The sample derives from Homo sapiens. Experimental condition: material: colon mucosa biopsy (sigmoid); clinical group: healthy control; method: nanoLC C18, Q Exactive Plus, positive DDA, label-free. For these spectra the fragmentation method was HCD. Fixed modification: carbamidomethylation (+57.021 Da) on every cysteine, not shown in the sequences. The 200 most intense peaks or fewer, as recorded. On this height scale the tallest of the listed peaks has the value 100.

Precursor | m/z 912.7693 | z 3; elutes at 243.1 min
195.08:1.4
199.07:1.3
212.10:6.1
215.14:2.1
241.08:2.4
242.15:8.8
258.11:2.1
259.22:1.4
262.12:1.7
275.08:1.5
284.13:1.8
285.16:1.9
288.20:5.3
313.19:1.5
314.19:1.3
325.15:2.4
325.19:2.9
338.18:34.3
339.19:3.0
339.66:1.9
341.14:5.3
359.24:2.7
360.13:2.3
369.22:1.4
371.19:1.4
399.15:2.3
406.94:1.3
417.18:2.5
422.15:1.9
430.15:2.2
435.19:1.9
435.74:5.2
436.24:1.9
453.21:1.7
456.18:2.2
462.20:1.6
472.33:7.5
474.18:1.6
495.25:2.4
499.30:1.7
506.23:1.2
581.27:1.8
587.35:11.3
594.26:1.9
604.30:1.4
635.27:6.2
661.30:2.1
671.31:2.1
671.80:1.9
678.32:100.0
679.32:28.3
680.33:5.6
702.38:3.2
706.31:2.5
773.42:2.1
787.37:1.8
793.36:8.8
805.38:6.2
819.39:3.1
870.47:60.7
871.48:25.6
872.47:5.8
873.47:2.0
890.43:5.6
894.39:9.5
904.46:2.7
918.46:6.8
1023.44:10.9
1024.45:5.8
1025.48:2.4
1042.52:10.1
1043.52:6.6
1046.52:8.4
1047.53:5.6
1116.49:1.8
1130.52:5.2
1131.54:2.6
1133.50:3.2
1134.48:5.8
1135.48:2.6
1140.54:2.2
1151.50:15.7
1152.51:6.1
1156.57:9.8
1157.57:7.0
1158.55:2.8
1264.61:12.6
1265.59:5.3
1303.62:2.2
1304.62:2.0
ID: NLGMNCQQALQTLIQETDPGADYR
Match probability: 90%
Mods: only the fixed ones
Chemical formula: C113H182N34O41S2
Calculated mass: 2735.2643 Da
Precursor mass error: +7.9 ppm
Protein: Golgi apparatus protein 1 (GLG1, Q92896)
Location: 475-498
Species: Homo sapiens
Residues the ladder does not order: N1-G3, M4-L10, Q11-L13, G20-A21, Y23-R24
Annotated peaks: y2 338.18, y3 453.21, y5 581.27, y6 678.32, y6 2+ 339.66, y7 793.36, y8 894.39, y9 1023.44, y10 1151.50, y11 1264.61, b3 285.16, b10 1130.52, y3-H2O 435.19, y4-H2O 506.23, y6-NH3 661.30, y10-H2O 1133.50, y10-NH3 1134.48, int. TL 215.14, int. LQ 242.15, int. QE 258.11, int. NC 275.08, int. QAL 313.19, int. DPGA 341.14, y2 iso1 339.19, y6 iso1 679.32, y6 iso2 680.33, y10-NH3 iso1 1135.48, y10 iso1 1152.51